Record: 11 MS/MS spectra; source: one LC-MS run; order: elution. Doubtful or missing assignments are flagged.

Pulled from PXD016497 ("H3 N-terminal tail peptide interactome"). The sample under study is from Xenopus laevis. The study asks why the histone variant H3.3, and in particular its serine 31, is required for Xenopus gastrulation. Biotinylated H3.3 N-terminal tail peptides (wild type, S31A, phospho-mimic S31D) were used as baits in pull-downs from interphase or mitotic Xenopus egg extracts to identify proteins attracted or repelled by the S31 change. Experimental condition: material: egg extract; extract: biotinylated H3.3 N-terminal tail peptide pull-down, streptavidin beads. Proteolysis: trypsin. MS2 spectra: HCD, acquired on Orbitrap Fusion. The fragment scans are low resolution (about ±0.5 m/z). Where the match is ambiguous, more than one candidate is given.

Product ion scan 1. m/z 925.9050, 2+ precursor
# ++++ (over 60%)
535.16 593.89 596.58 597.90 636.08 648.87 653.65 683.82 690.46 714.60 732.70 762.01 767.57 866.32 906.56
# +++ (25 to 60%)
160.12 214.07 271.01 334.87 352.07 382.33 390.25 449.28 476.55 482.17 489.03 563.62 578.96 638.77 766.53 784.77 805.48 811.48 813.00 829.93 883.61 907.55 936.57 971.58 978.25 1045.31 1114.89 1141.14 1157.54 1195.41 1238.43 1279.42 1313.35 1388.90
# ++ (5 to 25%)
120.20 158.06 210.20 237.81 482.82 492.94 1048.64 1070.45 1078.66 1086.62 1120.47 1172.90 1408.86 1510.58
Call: unknown
Precursor neutral mass: 1849.795 Da

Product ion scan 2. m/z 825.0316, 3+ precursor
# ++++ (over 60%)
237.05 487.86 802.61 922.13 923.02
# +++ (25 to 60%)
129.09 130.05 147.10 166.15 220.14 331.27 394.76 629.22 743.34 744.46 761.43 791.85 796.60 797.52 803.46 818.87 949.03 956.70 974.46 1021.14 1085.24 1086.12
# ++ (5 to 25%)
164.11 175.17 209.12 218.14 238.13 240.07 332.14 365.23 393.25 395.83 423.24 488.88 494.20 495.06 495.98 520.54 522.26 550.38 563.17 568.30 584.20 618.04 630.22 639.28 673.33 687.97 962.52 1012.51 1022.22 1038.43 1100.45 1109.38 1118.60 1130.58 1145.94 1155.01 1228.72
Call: unassigned
Precursor neutral mass: 2472.073 Da

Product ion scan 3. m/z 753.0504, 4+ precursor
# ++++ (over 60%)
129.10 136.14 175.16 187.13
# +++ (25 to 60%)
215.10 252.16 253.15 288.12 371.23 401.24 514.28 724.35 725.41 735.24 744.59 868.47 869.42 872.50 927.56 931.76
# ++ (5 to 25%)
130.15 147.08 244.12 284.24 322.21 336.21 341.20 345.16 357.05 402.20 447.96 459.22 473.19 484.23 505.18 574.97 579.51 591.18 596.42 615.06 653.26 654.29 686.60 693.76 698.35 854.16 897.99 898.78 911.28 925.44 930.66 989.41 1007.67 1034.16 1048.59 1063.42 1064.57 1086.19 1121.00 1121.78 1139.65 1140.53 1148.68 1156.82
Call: not identified
Precursor neutral mass: 3008.172 Da

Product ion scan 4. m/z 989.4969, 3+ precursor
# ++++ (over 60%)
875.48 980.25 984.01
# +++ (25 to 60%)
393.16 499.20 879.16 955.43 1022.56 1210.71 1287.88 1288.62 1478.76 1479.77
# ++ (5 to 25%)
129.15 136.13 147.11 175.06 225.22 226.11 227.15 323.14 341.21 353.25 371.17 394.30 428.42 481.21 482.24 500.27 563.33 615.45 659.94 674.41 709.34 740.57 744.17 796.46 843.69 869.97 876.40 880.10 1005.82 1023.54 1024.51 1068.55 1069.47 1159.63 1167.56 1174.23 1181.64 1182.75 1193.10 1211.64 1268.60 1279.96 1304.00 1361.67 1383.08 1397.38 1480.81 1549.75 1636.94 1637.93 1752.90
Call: unknown
Precursor neutral mass: 2965.469 Da

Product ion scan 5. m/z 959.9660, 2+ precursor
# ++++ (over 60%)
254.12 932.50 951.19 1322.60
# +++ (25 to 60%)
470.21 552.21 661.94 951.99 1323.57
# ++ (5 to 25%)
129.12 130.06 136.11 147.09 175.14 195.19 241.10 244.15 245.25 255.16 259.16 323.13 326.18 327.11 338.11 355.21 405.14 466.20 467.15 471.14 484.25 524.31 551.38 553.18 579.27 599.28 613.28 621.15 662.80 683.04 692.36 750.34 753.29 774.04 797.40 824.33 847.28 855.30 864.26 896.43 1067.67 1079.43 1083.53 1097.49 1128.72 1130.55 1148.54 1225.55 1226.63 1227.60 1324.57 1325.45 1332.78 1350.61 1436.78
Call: QPEELPPMTSASEYAIR
Estimated confidence: 98%
Elemental formula: C83H131N21O29S
Precursor neutral mass: 1917.917 Da
Peak labels:
  136.11 immonium Y
  175.14 y1
  338.11 b3-NH3
  355.21 b3
  466.20 b4-H2O
  467.15 b4-NH3
  484.25 b4
  579.27 b5-H2O
  613.28 y11^2+
  661.94 y12^2+
  847.28 y15^2+
  896.43 y8
  951.19 precursor-H2O^2+
  1225.55 y11
  1226.63 y11 iso1
  1322.60 y12
  1323.57 y12 iso1

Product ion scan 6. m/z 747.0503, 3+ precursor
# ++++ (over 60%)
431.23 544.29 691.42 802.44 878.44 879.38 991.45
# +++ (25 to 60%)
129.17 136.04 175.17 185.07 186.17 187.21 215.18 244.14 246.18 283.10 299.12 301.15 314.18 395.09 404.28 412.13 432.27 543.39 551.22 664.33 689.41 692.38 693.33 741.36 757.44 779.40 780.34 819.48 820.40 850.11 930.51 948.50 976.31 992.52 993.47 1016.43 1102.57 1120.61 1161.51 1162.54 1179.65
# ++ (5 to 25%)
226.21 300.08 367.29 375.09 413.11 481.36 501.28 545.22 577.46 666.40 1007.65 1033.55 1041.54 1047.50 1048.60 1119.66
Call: no reliable match
Precursor neutral mass: 2238.129 Da

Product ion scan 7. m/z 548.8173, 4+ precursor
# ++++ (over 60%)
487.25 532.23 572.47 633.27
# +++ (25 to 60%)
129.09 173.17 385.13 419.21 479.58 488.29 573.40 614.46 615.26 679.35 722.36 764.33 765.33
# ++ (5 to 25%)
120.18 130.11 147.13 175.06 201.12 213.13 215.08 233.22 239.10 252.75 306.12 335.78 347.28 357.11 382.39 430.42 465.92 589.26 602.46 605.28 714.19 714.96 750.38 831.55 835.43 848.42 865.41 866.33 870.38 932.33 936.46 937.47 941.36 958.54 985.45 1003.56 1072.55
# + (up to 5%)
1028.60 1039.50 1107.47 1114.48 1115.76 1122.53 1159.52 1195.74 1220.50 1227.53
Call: KHRPIGIGVQGLADAFILMR
Estimated confidence: 99%
Elemental formula: C99H166N30O24S
Precursor neutral mass: 2191.240 Da
Peak labels:
  120.18 immonium F
  175.06 y1
  306.12 y2
  419.21 y3
  430.42 b8^2+
  479.58 b9^2+
  532.23 y4
  572.47 b11^2+
  679.35 y5
  722.36 b14^2+
  750.38 y6
  848.42 y7-NH3
  865.41 y7
  866.33 y7 iso1
  936.46 y8
  958.54 b9

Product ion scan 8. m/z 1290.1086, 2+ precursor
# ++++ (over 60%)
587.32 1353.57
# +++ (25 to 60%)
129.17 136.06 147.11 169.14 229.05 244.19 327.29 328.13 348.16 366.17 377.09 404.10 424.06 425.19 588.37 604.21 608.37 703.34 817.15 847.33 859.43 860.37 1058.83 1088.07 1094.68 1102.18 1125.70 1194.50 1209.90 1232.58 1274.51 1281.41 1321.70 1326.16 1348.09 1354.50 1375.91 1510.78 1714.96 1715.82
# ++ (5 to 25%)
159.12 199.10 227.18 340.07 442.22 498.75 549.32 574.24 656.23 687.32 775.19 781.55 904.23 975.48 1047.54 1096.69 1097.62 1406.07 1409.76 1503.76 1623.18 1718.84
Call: QSAGDFEEVLNSAANASATEPLTEK
Estimated confidence: 90%
Elemental formula: C108H171N29O44
Precursor neutral mass: 2578.203 Da
Peak labels:
  129.17 y1-H2O
  147.11 y1
  199.10 b2-NH3
  327.29 b4-NH3
  377.09 y3
  442.22 b5-NH3
  587.32 y5
  588.37 y5 iso1
  817.15 y7
  847.33 b8-NH3
  975.48 y9
  1281.41 precursor-H2O^2+
  1503.76 y15
  1715.82 y17

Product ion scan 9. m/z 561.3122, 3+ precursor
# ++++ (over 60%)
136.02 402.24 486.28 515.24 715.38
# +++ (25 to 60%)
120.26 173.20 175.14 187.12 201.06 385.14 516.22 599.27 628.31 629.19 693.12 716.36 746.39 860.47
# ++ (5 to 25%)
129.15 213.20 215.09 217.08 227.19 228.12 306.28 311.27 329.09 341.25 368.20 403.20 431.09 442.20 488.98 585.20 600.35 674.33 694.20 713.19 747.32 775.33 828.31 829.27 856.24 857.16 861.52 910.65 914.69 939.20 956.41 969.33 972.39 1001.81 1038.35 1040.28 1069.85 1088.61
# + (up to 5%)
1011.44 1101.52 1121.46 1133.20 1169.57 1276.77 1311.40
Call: no peptide assigned
Precursor neutral mass: 1680.915 Da

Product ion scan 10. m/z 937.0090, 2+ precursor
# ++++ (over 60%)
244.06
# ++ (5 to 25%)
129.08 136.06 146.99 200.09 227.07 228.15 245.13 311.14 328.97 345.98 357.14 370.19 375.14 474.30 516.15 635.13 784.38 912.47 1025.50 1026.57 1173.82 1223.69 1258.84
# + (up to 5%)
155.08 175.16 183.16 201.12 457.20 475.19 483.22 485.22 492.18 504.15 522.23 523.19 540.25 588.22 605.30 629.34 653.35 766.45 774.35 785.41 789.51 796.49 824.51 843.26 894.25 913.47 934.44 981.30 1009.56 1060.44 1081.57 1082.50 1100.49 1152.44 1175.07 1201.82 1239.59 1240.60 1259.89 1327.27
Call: unidentified
Precursor neutral mass: 1872.003 Da

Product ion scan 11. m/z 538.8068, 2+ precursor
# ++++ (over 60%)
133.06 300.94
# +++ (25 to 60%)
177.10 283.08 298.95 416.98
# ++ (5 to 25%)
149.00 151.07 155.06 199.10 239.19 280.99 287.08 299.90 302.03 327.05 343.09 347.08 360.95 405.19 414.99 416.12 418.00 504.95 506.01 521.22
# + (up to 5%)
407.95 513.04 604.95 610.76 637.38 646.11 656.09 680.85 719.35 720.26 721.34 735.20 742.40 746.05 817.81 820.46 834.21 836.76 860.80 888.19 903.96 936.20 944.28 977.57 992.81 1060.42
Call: none found
Precursor neutral mass: 1075.599 Da